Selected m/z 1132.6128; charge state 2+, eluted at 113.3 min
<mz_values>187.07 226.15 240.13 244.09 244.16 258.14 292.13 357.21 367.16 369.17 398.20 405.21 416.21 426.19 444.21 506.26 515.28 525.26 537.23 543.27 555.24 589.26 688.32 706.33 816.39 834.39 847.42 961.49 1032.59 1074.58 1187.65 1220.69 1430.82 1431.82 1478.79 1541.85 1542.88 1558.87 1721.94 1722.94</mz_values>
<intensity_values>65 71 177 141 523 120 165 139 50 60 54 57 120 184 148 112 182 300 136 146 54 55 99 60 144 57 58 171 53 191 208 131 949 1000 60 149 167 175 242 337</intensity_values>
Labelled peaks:
  1431.82 y13 M+1
  1430.82 y13
  244.16 y2
  1722.94 y15 M+1
  525.26 b6-H2O
  1721.94 y15
  426.19 b5-H2O
  515.28 a6
  240.13 int. GSL-H2O
  1558.87 y14
  292.13 int. YQ
  1541.85 y14-NH3
  444.21 b5
  543.27 b6
  816.39 b8-H2O
  244.09 b3
  357.21 int. GSLV
  1220.69 y11
  416.21 a5
  258.14 int. GSL
  506.26 int. ITYQ
  688.32 b7-H2O
  226.15 y2-H2O
  187.07 b2
  706.33 b7
  405.21 int. YQL
  834.39 b8
  1032.59 y9
Putative IDs: {"GEGSLVYQPLSTGITYQLIPK": 0.90}
Explained intensity: 83%
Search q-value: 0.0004
Observed mass: 2263.211 Da

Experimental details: The peptides come from proteins digested with trypsin. Tandem mass spectra were obtained on Q Exactive.